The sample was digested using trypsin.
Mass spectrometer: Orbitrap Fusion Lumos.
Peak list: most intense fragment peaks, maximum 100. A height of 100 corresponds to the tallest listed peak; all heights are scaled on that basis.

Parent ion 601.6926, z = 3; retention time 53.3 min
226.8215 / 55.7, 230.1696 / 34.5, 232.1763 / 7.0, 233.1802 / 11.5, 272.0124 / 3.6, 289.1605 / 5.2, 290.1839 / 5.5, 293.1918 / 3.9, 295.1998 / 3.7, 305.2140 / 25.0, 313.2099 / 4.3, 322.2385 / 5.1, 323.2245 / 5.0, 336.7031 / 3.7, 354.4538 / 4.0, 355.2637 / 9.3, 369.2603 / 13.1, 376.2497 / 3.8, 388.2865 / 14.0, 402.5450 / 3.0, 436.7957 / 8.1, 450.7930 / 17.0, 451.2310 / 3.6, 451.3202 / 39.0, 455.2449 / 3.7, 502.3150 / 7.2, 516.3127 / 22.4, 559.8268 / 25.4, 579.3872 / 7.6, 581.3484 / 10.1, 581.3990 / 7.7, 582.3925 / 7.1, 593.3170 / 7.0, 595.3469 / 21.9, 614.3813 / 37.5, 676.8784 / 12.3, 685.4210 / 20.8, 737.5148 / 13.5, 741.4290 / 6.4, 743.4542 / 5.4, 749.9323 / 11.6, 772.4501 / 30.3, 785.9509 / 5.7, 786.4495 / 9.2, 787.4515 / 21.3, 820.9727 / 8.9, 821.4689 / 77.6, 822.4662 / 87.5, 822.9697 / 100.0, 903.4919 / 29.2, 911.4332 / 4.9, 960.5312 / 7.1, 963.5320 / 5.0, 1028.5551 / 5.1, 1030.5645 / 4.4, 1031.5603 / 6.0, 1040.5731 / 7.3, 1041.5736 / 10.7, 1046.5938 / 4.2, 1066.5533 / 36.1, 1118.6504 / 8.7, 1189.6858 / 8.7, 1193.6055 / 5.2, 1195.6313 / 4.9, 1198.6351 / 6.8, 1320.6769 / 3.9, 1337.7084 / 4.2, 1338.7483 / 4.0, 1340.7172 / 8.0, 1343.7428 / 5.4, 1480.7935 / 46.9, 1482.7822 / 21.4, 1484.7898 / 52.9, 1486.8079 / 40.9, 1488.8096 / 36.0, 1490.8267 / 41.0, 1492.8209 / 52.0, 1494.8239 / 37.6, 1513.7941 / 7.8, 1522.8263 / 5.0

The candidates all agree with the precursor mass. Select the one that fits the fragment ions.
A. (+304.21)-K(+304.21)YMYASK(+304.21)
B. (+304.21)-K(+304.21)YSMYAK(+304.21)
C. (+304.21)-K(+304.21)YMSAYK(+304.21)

C, which is (+304.21)-K(+304.21)YMSAYK(+304.21). Count the b and y ions that match: 9 for A, 10 for B and 15 for C.

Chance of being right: 99%
Ions assigned: whole tag = 305.2140, b1(2+) = 369.2603, b2(2+) = 450.7930, y1 = 451.3202, b3(2+) = 516.3127, b4(2+) = 559.8268, b5(2+) = 595.3469, y2 = 614.3813, b6(2+) = 676.8784, y3 = 685.4210, b1 = 737.5148, y4 = 772.4501, y5 = 903.4919, y6 = 1066.5533, b4 = 1118.6504, b5 = 1189.6858